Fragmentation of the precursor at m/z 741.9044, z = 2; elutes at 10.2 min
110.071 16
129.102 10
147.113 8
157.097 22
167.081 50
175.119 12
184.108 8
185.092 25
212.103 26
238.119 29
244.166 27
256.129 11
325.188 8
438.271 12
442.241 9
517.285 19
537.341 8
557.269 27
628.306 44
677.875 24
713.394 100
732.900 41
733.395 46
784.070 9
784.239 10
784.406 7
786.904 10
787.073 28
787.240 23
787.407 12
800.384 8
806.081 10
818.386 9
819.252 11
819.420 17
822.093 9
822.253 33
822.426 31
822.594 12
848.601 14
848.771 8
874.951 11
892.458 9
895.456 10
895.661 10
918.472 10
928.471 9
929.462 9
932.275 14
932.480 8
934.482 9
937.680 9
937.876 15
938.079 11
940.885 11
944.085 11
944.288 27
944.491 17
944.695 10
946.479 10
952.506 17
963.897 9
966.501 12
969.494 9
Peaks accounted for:
y1+	175.119
b4+	325.188
b5+	438.271
y4+	517.285
b6+	537.341
y12++	677.875
y13++	713.394
precursor-H2O++	732.900
precursor-NH3++	733.395
y8+	946.479
Candidate: GAPVLVKGEDGRER (firm)
Molecular formula: C62H107N21O21 | Error: -0.5 ppm | Share of listed intensity explained: 25% | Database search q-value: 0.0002 | Protein's organism: Akkermansia muciniphila | Precursor neutral mass: 1481.794 Da | Order not fixed by the main ion series: P3-V4, K7-D10, G11-E13

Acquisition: In terms of species, the sample is from Akkermansia muciniphila ATCC BAA-835. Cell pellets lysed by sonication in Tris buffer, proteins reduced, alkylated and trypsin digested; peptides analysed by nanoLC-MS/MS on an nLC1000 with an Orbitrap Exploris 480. The sample: strain: MucT (ATCC BAA-835); material: cells; medium: basal medium; treatment: vehicle control; time: 21 h. Proteolysis: trypsin. Instrument = Orbitrap Exploris 480; fragmentation = HCD.